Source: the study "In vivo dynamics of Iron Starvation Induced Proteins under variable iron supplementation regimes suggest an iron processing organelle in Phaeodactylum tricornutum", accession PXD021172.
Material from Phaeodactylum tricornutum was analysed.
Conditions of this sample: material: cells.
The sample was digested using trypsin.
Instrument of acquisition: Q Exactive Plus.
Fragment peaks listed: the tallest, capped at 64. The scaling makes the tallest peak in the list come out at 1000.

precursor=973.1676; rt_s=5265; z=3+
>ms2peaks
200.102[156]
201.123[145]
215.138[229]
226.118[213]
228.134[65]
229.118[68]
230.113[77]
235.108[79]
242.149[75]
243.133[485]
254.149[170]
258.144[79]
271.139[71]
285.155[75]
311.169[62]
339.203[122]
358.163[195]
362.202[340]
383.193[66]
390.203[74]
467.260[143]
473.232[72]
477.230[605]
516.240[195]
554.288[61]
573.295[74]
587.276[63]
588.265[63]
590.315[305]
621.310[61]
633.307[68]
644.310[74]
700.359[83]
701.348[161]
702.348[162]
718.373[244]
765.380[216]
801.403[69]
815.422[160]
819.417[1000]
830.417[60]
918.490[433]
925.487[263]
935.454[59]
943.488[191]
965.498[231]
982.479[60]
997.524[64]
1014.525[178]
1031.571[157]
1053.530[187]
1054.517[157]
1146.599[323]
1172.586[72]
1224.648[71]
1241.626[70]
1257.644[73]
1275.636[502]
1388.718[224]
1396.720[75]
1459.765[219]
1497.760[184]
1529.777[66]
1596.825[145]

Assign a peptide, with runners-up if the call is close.
LEFSPQLQAGTSAQAIEDLVTQLDSQK [0.99]

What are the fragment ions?
819.417	y7
477.230	b4
1275.636	y11
243.133	b2
918.490	y8
362.202	y3
1146.599	y10
590.315	y5
925.487	b8-H2O
718.373	y6
215.138	a2
1388.718	y12
1459.765	y13
226.118	internal-PQ
358.163	internal-IED
943.488	b8
1053.530	b10-H2O
1014.525	b9
702.348	b6
701.348	y6-NH3
815.422	b7
1031.571	y9
1054.517	b10-NH3
200.102	internal-QA
201.123	internal-VT
467.260	internal-PQLQ
339.203	internal-PQL
700.359	y6-H2O
258.144	y2-NH3
235.108	internal-FS
230.113	y4-H2O^2
242.149	internal-QL
390.203	b3
573.295	y5-NH3
1257.644	y11-H2O
1172.586	b11
271.139	internal-AQA
1241.626	b12-H2O
801.403	y7-H2O
229.118	internal-DL
1529.777	b15

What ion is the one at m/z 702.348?
The identity of the m/z 702.348 peak is b6: the first 6 residues (LEFSPQ), charge 1+.

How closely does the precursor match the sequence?
The expected m/z is 973.1645, making the error +3.2 ppm.

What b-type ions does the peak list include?
b2, b3, b4, b6, b7, b8, b9, b11 and b15.